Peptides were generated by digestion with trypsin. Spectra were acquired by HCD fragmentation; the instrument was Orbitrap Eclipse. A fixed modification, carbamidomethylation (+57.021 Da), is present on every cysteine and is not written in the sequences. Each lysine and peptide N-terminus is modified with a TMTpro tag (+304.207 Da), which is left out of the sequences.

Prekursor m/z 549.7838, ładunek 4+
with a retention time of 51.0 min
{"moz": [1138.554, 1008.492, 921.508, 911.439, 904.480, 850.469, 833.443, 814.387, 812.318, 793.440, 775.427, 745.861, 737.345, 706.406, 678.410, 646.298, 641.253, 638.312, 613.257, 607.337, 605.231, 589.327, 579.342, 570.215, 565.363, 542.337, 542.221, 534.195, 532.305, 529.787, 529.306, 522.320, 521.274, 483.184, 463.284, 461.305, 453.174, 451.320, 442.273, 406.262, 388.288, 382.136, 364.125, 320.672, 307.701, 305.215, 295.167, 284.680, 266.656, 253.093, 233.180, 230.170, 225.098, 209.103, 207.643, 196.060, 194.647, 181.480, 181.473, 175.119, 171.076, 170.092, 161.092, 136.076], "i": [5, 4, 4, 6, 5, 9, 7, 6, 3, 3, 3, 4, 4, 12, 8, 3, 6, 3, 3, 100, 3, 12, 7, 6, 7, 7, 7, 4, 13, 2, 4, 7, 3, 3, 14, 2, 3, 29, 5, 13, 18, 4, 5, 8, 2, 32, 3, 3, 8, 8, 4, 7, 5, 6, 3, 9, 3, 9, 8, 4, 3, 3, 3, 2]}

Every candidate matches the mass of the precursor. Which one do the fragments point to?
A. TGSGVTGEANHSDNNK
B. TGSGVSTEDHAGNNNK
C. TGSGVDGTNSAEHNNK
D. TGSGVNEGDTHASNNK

Final answer: B, TGSGVSTEDHAGNNNK.

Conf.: 98%
Interpreted peaks: 209.103 int(HA); 225.098 int(DH-CO); 253.093 int(DH); 305.215 tag ion; 364.125 int(EDH-H2O); 382.136 int(EDH); 406.262 b1; 451.320 y1; 453.174 int(EDHA); 463.284 b2; 483.184 int(TEDH); 521.274 y7-NH3^2; 522.320 a3; 529.787 y7^2; 532.305 b3-H2O; 565.363 y2; 579.342 a4; 589.327 b4-H2O; 607.337 b4; 638.312 b10^2; 678.410 a5; 706.406 b5; 737.345 y11-NH3^2; 745.861 y11^2; 775.427 b6-H2O; 793.440 b6; 833.443 y5-NH3; 850.469 y5; 904.480 y6-NH3; 921.508 y6; 1138.554 b9